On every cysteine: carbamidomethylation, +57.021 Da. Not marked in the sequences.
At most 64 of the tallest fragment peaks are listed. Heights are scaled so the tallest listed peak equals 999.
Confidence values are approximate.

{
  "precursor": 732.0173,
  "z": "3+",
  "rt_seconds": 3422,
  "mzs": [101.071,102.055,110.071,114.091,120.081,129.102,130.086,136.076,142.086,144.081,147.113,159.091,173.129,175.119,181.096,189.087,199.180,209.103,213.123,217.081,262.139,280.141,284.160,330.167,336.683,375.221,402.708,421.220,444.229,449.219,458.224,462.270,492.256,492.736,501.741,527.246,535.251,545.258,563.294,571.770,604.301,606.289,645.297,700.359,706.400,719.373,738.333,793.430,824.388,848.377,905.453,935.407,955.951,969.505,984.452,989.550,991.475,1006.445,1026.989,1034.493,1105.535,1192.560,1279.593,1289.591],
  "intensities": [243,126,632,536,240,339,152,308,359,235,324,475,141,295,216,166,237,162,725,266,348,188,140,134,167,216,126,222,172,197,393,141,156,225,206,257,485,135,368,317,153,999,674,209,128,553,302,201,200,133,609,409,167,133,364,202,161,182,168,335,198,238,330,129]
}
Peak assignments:
y1 +K	147.11
y2 +D	262.14
y3 +L	375.22
y4 +C	535.25
y5 +A	606.29
y6 +I	719.37
y7 +W	905.45
y8 +E	1034.49
y9 +A	1105.54
y10 +S	1192.56
y11 +S	1279.59
y17++	955.95
y18++ +A	991.48
y19++ +A	1026.99
b1 +(+42.01)-V	142.09
b2 +A	213.12
b3 +A	284.16
b4 +H	421.22
b5 +A	492.26
b6 +A	563.29
b7 +H	700.36
b9++ +SQ	458.22
b10++ +S	501.74
b11++ +S	545.26
b13 +AE	1289.59
b13++	645.30
b14++ +W	738.33
y1-H2O	129.10
y1-NH3	130.09
y7-H2O++	444.23
b9-H2O++	449.22
b10-H2O	984.45
b10-H2O++	492.74
b12-H2O++	571.77
a1	114.09
internal AH	209.10
internal AAH	280.14
immonium Q	101.07
immonium E	102.06
immonium H	110.07
immonium W	159.09
Sequence: (+42.01)-VAAHAAHSQSSAEWIACLDK
Estimated confidence: 99%
Lower-ranked matches: nothing close
PTMs: acetylation on the N-terminus
Theoretical neutral mass: 2193.0273 Da
Mass error: +1.3 ppm
Intensity explained: 74%
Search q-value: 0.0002
Organism: Mus musculus
Measured neutral mass: 2193.030 Da
Residues the ladder does not order: S8-Q9

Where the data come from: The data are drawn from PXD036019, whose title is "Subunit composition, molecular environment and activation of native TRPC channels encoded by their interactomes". The study covers Mus musculus and Rattus norvegicus. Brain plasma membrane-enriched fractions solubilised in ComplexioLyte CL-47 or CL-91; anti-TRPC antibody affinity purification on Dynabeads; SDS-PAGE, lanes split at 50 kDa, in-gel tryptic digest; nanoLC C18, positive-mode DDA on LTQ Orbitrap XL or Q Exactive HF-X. Conditions of this sample: material: brain plasma membrane-enriched fraction; genotype: TRPC1 knockout; treatment: affinity purification with anti-TRPC1 antibodies (1A+1B); extract: solubilised in ComplexioLyte CL-91. Cleavage enzyme: trypsin.